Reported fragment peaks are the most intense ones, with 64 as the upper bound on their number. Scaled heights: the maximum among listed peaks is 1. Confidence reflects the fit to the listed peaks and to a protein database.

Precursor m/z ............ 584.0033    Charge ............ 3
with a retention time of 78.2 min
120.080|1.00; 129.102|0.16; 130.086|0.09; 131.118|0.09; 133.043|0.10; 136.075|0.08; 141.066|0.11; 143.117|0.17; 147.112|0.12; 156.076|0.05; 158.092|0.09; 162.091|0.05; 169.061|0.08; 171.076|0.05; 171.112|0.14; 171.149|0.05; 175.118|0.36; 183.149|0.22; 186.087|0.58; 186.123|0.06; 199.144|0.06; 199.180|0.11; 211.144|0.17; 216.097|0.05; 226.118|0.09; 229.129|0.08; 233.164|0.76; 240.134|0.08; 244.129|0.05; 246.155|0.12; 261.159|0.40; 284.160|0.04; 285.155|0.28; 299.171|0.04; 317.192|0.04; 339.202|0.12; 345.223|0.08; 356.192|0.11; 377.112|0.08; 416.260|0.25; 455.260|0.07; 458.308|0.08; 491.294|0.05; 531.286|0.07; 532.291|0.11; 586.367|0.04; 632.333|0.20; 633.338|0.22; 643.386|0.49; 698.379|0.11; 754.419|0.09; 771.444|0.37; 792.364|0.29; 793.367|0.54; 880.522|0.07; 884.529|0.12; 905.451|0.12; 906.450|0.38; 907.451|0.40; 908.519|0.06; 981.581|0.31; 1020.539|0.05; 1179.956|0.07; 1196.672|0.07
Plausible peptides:
1) ANVAVVSGAPLQGQLVAR | strong, 90%
Mods: none | Formula: C76H132N24O23 | Monoisotopic mass: 1748.9897 Da | Explained intensity: 36% | Cleavages seen: 15 of 17 | Order taken from the database: A1-N2, S7-G8
Interpreted peaks:
120.080|1.00 <n/a>; 129.102|0.16 <n/a>; 130.086|0.09 <n/a>; 131.118|0.09 <n/a>; 133.043|0.10 <n/a>; 136.075|0.08 <n/a>; 141.066|0.11 <n/a>; 143.117|0.17 <n/a>; 147.112|0.12 <n/a>; 156.076|0.05 <n/a>; 158.092|0.09 <a2>; 162.091|0.05 <n/a>; 169.061|0.08 <b2-NH3>; 171.076|0.05 <n/a>; 171.112|0.14 <n/a>; 171.149|0.05 <n/a>; 175.118|0.36 <y1>; 183.149|0.22 <n/a>; 186.087|0.58 <b2>; 186.123|0.06 <n/a>; 199.144|0.06 <n/a>; 199.180|0.11 <n/a>; 211.144|0.17 <n/a>; 216.097|0.05 <int. SGA>; 226.118|0.09 <int. GAP>; 229.129|0.08 <y2-NH3>; 233.164|0.76 <n/a>; 240.134|0.08 <n/a>; 244.129|0.05 <int. VSG>; 246.155|0.12 <y2>; 261.159|0.40 <n/a>; 284.160|0.04 <n/a>; 285.155|0.28 <b3>; 299.171|0.04 <int. LQG>; 317.192|0.04 <n/a>; 339.202|0.12 <int. PLQ>; 345.223|0.08 <y3>; 356.192|0.11 <b4>; 377.112|0.08 <n/a>; 416.260|0.25 <n/a>; 455.260|0.07 <b5>; 458.308|0.08 <y4>; 491.294|0.05 <y9^2+>; 531.286|0.07 <n/a>; 532.291|0.11 <n/a>; 586.367|0.04 <y5>; 632.333|0.20 <n/a>; 633.338|0.22 <n/a>; 643.386|0.49 <y6>; 698.379|0.11 <b8>; 754.419|0.09 <y7-NH3>; 771.444|0.37 <y7>; 792.364|0.29 <n/a>; 793.367|0.54 <n/a>; 880.522|0.07 <n/a>; 884.529|0.12 <y8>; 905.451|0.12 <n/a>; 906.450|0.38 <n/a>; 907.451|0.40 <n/a>; 908.519|0.06 <n/a>; 981.581|0.31 <y9>; 1020.539|0.05 <n/a>; 1179.956|0.07 <n/a>; 1196.672|0.07 <y12>
Likely also present: FLIC[Carbamidomethyl]TDVAAR (2+), giving 261.159 is b2; 317.192 is y3; 416.260 is y4; 531.286 is y5; 632.333 is y6; 792.364 is y7; 905.451 is y8

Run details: The sample was prepared from Homo sapiens. Sample details: strain: OCI-AML5; material: cells. Peptides were produced with trypsin as the protease. Instrument and fragmentation method: Q Exactive HF, HCD.